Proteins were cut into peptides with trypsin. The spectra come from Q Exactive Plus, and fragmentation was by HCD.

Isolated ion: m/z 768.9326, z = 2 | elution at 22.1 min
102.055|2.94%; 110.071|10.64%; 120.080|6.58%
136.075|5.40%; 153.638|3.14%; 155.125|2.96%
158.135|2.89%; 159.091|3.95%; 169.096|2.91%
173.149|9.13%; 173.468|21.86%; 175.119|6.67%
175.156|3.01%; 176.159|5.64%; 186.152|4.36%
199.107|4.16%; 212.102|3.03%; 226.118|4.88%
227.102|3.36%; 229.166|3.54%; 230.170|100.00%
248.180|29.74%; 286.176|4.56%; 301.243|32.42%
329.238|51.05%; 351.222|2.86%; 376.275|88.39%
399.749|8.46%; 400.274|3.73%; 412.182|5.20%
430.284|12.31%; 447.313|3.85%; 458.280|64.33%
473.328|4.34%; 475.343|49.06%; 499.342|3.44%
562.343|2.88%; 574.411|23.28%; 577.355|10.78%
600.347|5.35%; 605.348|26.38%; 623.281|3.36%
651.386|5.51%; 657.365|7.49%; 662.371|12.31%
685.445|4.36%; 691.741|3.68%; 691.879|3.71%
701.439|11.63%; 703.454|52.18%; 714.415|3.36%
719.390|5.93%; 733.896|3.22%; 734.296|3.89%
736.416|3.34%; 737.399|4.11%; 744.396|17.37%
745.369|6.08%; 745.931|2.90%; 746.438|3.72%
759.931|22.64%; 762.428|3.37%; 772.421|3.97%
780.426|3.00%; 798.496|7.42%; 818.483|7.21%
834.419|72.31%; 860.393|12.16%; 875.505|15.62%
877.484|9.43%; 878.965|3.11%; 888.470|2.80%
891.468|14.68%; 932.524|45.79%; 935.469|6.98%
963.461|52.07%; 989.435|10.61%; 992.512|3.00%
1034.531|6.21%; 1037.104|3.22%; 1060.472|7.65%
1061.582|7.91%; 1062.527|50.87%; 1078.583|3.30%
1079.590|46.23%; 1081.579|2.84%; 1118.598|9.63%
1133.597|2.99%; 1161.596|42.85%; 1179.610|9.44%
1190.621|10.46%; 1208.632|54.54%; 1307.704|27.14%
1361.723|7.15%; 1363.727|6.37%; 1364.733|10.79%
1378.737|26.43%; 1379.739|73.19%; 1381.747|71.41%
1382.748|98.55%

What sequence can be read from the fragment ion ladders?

The precursor at m/z 768.9326, charge 2+, has a neutral mass of 1535.851 Da.

Beginning at water plus a proton (19.018), read the y ions from the C-terminus:
y1 376.275: +357.257 = K(+229.16)
y2 475.343: +99.068 = V
y3 574.411: +99.068 = V
y4 703.454: +129.043 = E
y5 818.483: +115.029 = D
y6 875.505: +57.022 = G
y7 932.524: +57.019 = G
y8 1079.590: +147.066 = F
y9 1208.632: +129.042 = perhaps E
What is left from the last y ion to MH+: 328.23 = V with the terminal +229.16

b ladder (N-terminus first), start = proton (1.007):
b1 329.238: +328.231 = V with the terminal +229.16
b2 458.280: +129.042 = perhaps E
b3 605.348: +147.068 = F
b4 662.371: +57.023 = G
b5 719.390: +57.019 = G
b6 834.419: +115.029 = D
b7 963.461: +129.042 = E
b8 1062.527: +99.066 = V
b9 1161.596: +99.069 = V
MH+ - H2O - last b ion: 357.25 = K(+229.16)

Reading, N- to C-terminus: (+229.16)-V[129.042 Da]FGGDEVVK(+229.16) (unresolved stretches are given as masses).

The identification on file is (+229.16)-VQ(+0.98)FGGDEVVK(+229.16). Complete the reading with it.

- Q(+0.98): calculated 129.043, observed 129.042
The whole peptide comes to 1535.860 Da, against 1535.851 measured.

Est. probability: 99%
Peak annotations: 376.275 is y1, 475.343 is y2, 574.411 is y3, 703.454 is y4, 818.483 is y5, 875.505 is y6, 932.524 is y7, 1079.590 is y8, 1208.632 is y9, 329.238 is b1, 458.280 is b2, 605.348 is b3, 662.371 is b4, 719.390 is b5, 834.419 is b6, 963.461 is b7, 1062.527 is b8, 1161.596 is b9, 685.445 is y4-H2O, 1061.582 is y8-H2O, 1190.621 is y9-H2O, 301.243 is a1, 430.284 is a2, 577.355 is a3, 935.469 is a7, 1034.531 is a8, 1133.597 is a9, 759.931 is precursor-H2O²⁺, 102.055 is immonium E, 120.080 is immonium F, 230.170 is intact tag